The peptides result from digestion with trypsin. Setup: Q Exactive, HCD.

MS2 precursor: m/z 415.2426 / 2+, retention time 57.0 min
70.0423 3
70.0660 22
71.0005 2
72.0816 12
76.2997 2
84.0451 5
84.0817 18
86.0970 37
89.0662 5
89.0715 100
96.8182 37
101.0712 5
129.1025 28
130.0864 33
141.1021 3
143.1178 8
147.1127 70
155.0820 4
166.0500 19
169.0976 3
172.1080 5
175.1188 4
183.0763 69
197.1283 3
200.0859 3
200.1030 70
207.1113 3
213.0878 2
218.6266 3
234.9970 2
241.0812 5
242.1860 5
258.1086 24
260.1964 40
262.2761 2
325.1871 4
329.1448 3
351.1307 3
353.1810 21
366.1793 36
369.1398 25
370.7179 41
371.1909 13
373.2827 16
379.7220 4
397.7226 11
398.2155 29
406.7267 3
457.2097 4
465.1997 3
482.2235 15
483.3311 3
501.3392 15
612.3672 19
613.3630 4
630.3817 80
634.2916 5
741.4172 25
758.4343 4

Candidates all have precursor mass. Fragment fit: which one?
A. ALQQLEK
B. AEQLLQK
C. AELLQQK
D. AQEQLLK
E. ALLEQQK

D - AQEQLLK. The number of matched b and y ions is 3 for A, 5 for B, 3 for C, 9 for D and 3 for E.

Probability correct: 99%
Peaks accounted for:
147.1127  y1
260.1964  y2
373.2827  y3
501.3392  y4
630.3817  y5
758.4343  y6
379.7220  y6 2+
200.1030  b2
329.1448  b3
129.1025  y1-H2O
130.0864  y1-NH3
242.1860  y2-H2O
483.3311  y4-H2O
612.3672  y5-H2O
741.4172  y6-NH3
370.7179  y6-H2O 2+
183.0763  b2-NH3
172.1080  a2
406.7267  parent-NH3 2+
258.1086  internal-QE
353.1810  internal-EQL-H2O
371.1909  internal-EQL
84.0451  immonium E-H2O
84.0817  immonium K-NH3
86.0970  immonium L/I
101.0712  immonium Q